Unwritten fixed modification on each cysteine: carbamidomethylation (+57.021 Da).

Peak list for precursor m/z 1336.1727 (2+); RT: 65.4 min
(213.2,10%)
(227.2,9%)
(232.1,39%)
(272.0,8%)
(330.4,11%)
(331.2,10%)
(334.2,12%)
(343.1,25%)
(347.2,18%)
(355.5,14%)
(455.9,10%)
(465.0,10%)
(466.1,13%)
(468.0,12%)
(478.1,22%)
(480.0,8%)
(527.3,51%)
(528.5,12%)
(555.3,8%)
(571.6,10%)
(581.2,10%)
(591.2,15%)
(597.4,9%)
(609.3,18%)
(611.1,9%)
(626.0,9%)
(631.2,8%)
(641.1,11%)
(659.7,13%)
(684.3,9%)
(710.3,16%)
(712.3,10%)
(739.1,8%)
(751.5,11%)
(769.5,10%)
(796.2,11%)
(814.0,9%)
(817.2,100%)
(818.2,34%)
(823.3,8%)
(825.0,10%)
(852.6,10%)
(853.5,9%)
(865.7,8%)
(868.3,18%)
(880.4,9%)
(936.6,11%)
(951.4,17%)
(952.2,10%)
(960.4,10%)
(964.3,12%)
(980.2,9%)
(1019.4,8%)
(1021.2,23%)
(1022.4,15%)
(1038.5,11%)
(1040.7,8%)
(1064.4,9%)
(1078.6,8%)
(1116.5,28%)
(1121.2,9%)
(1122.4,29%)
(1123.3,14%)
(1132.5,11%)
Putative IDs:
  LLQEN[Ammonia-loss]GVDVIGISEVTGFPEIMDGR: 65%
Measured neutral mass: 2670.331 Da
Fragment annotation: {"227.2": "b2", "232.1": "y2", "347.2": "y3", "466.1": "b4-H2O", "478.1": "y4", "581.2": "b5", "591.2": "y5", "817.2": "y7", "818.2": "y7 isotope", "951.4": "b9", "952.2": "b9 isotope", "964.3": "y8", "1064.4": "b10", "1122.4": "y10", "1123.3": "y10 isotope"}

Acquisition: The sample derives from Bacillus subtilis subsp. subtilis NCIB 3610 = ATCC 6051 = DSM 10. Sample details: strain: NCIB 3610; material: pellicle biofilm cells; time: 28 h. Peptides were generated by digestion with trypsin. The spectra were recorded with HCD fragmentation. The fragment scans are low resolution (about ±0.5 m/z).